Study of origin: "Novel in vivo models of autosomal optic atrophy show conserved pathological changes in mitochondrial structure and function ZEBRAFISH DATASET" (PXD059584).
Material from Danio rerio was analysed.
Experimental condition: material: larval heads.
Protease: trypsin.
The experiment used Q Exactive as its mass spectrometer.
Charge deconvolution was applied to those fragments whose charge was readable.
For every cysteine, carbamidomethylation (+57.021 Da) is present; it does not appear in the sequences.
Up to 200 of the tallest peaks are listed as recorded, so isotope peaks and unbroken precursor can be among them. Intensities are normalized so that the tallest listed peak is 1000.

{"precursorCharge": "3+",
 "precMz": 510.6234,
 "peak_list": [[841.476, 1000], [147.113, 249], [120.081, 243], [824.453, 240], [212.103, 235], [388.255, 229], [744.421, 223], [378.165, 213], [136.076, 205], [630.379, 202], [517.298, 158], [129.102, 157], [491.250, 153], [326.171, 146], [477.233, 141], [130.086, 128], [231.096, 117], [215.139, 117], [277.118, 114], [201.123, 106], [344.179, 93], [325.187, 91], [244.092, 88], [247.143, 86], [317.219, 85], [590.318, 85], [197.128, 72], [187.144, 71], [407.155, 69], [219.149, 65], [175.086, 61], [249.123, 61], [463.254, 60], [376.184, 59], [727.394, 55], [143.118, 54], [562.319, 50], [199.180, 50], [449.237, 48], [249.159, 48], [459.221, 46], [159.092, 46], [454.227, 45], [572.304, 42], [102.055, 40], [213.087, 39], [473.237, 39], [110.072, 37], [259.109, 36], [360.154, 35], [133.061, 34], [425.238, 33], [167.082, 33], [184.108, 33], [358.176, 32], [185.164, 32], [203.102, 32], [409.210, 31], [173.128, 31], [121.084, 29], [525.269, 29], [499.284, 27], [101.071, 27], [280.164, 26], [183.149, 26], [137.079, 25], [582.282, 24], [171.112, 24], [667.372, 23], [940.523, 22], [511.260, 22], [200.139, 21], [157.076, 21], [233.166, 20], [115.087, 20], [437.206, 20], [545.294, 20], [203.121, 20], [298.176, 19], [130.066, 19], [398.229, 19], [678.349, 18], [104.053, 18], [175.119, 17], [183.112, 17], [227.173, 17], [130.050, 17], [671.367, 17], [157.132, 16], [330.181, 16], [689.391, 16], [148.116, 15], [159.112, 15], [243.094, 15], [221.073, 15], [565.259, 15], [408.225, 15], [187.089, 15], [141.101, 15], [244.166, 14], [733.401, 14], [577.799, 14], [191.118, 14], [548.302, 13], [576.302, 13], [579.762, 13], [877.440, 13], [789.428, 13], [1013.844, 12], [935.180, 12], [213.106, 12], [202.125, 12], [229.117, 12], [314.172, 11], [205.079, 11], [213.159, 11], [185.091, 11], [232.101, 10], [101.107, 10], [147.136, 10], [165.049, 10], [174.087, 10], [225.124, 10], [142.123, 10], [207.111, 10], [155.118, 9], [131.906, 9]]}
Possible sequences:
1. ITEFVVPNLEAGLK 0.99
Molecular formula: C71H116N16O21
Calculated monoisotopic mass: 1528.8501 Da
Mass error: -1.1 ppm
Intensity explained: 74%
Bonds covered: 11 of 13
Taxon: Danio rerio
Measured neutral mass: 1528.848 Da
Order not fixed by the main ion series: I1-T2, G12-L13
Annotated peaks:
y1 +K: 147.113
y3 +GL: 317.219
y3^2: 159.112
y4 +A: 388.255
y5 +E: 517.298
y6 +L: 630.379
y7 +N: 744.421
y8 +P: 841.476
b2 +IT: 215.139
b3 +E: 344.179
b4 +F: 491.250
b5 +V: 590.318
b6 +V: 689.391
y1-H2O: 129.102
y1-NH3: 130.086
y5-H2O: 499.284
y7-NH3: 727.394
y8-NH3: 824.453
b2-H2O: 197.128
b3-H2O: 326.171
b4-H2O: 473.237
b5-H2O: 572.304
a2: 187.144
a4: 463.254
int. GL-CO: 143.118
int. GL: 171.112
int. PN-CO: 184.108
int. TE-CO: 203.102
int. PN: 212.103
int. TE-H2O: 213.087
int. FV-CO: 219.149
int. TE: 231.096
int. FV: 247.143
int. EF-CO: 249.123
int. EF-H2O: 259.109
int. EF: 277.118
int. LEA: 314.172
int. PNL: 325.187
int. EFV-H2O: 358.176
int. TEF-H2O: 360.154
int. EFV: 376.184
int. TEF: 378.165
int. PNLE: 454.227
int. TEFV: 477.233
int. PNLEA: 525.269
imm(K): 101.107
imm(E): 102.055
imm(F): 120.081
imm(F)+i: 121.084
y1+i: 148.116
int. PN+i: 213.106
int. TE+i: 232.101